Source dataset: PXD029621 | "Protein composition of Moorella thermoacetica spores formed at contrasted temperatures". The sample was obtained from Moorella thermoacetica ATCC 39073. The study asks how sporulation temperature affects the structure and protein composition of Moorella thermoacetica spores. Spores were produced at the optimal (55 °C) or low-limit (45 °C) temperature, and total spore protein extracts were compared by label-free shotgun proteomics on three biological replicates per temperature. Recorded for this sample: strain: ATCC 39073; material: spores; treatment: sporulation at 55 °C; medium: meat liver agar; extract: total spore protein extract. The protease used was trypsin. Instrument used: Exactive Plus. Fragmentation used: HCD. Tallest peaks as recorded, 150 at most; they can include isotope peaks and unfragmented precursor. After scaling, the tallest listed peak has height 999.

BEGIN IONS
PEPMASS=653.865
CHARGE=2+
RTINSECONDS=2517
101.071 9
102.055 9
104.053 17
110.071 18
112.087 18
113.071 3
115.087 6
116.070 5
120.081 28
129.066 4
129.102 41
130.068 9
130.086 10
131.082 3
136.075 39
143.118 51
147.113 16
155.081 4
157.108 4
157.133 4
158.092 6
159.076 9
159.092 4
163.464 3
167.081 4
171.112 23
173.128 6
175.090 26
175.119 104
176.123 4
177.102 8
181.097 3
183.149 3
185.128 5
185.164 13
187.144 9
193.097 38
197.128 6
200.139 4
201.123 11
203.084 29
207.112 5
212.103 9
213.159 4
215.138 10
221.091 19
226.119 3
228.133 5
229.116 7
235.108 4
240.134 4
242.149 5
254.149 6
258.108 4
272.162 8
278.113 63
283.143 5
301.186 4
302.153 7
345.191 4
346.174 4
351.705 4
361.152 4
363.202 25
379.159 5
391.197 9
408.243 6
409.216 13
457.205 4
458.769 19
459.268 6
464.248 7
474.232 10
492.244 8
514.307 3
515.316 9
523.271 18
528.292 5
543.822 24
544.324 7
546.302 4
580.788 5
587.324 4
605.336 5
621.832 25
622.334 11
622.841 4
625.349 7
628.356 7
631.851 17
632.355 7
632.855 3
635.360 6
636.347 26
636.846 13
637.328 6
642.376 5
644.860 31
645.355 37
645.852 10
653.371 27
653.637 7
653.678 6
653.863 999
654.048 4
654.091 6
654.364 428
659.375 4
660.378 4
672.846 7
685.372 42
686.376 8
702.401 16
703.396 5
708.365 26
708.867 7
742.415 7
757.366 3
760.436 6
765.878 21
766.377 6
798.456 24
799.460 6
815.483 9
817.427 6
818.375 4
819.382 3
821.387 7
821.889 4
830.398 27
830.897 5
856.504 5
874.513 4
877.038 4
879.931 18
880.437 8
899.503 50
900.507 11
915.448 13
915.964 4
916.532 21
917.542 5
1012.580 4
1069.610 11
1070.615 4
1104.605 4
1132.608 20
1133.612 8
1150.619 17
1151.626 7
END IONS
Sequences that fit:
- GYGITLGNSLRR (secure)
Molecular formula: C56H95N19O17 | Bonds covered: 7 of 11 | Neutral mass: 1305.715 Da
Marked peaks: 112.09: imm(R-NH3), 136.08: imm(Y), 143.12: internal GI-CO, 157.11: y1-H2O, 158.09: y1-NH3, 171.11: internal GI, 173.13: internal SL-CO, 175.12: y1, 176.12: y1 isotope, 187.14: internal IT-CO, 193.10: a2, 197.13: internal IT-H2O, 201.12: internal SL, 215.14: internal IT, 221.09: b2, 254.15: internal GIT-H2O, 272.16: internal GIT, 278.11: b3, 351.71: y6 2+, 363.20: a4, 391.20: b4, 408.24: y7 2+, 458.77: y8 2+, 459.27: y8 2+ isotope, 464.25: a5, 474.23: b5-H2O, 492.24: b5, 514.31: y4-NH3, 515.32: y9 2+, 543.82: y10 2+, 544.32: y10 2+ isotope, 625.35: y11 2+, 628.36: y5-NH3, 644.86: precursor-H2O 2+, 645.36: precursor-NH3 2+, 645.85: precursor-NH3 2+ isotope, 653.86: precursor 2+, 654.36: precursor 2+ isotope, 685.37: y6-NH3, 686.38: y6-NH3 isotope, 702.40: y6, 798.46: y7-NH3, 799.46: y7-NH3 isotope, 815.48: y7, 899.50: y8-NH3, 900.51: y8-NH3 isotope, 916.53: y8, 917.54: y8 isotope, 1012.58: y9-NH3, 1069.61: y10-NH3, 1070.62: y10-NH3 isotope, 1132.61: b11, 1133.61: b11 isotope